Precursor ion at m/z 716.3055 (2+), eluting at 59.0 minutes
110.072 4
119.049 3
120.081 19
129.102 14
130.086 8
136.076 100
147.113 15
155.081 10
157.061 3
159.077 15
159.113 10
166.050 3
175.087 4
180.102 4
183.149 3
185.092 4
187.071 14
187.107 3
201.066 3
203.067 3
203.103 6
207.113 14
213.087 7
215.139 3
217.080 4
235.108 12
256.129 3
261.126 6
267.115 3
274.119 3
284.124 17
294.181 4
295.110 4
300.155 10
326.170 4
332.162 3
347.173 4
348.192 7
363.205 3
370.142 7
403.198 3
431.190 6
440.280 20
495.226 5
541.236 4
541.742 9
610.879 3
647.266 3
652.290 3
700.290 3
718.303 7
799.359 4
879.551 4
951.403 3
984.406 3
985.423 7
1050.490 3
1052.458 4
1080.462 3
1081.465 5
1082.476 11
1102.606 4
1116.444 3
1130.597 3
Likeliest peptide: DAYPGEFSEAW[Dioxidation]K
Confidence: 0.90
Calculated monoisotopic mass: 1430.5990 Da; Mass error: -1.8 ppm; Matched intensity: 60%; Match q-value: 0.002; Organism: Drosophila melanogaster; Precursor neutral mass: 1430.596 Da
Labelled peaks:
m/z 147.113: y1
m/z 652.290: y5
m/z 799.359: y6
m/z 985.423: y8
m/z 1082.476: y9
m/z 541.742: y9^2+
m/z 187.071: b2
m/z 129.102: y1-18
m/z 130.086: y1-17
m/z 347.173: y2-18
m/z 159.077: a2
m/z 155.081: internal PG
m/z 207.113: internal AY-28
m/z 217.080: internal SE
m/z 235.108: internal AY
m/z 284.124: internal PGE
m/z 332.162: internal AYP
m/z 431.190: internal PGEF
m/z 647.266: internal PGEFSE
m/z 120.081: imm(F)
m/z 136.076: imm(Y)

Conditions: The specimen is from Drosophila melanogaster. Digestion of the proteins employed trypsin. Instrument: Q Exactive (fragmentation by HCD).